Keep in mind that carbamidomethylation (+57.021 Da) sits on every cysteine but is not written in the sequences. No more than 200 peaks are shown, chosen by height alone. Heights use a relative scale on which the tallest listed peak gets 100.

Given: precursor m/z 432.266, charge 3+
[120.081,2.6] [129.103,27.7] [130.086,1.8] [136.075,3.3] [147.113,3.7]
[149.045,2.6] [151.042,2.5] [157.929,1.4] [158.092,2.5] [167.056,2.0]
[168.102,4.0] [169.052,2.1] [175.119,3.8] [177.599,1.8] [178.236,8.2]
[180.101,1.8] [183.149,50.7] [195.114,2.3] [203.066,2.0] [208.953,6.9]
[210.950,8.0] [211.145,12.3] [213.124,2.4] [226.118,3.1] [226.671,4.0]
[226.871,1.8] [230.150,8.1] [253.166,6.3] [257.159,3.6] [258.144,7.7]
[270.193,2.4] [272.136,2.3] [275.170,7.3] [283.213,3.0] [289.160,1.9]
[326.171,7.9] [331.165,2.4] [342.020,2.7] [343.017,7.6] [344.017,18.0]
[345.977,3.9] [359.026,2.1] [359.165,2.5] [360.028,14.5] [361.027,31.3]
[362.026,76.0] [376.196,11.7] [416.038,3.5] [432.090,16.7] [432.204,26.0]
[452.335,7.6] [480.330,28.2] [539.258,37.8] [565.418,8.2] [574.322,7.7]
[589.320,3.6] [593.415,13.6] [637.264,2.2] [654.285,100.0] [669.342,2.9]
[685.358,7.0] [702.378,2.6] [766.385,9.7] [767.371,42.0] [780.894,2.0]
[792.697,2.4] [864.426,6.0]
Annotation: 147.113 y1 +K | 275.170 y2 +Q | 230.150 y4(2+) +AI | 574.322 y5 +D | 702.378 y6 +Q | 270.193 b2 +LR | 480.330 b4 +PL | 593.415 b5 +L | 129.103 y1-H2O | 130.086 y1-NH3 | 257.159 y2-H2O | 258.144 y2-NH3 | 685.358 y6-NH3 | 253.166 b2-NH3 | 175.119 b3-H2O(2+) | 452.335 a4 | 565.418 a5
Hits:
#1 LRPLLQDAIQK	0.90
Mods: none
Bond coverage: 7 of 10
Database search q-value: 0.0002
Measured neutral mass: 1293.776 Da
Order not shown by the fragments: L1-R2, P3-L4, A8-I9

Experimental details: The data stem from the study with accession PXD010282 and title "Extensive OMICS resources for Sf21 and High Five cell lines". Species listed for the study: Spodoptera frugiperda and Trichoplusia ni. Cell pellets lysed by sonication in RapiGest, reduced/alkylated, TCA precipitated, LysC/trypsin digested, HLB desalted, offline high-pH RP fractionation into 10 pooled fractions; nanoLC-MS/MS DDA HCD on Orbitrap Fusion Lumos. Experimental condition: strain: High Five; material: cells; extract: tryptic peptides, high pH reversed-phase prefractionated; method: MaxQuant Andromeda peak list, HCD FTMS. For digestion, trypsin was used. Note that fragments of known charge are reported as if singly charged.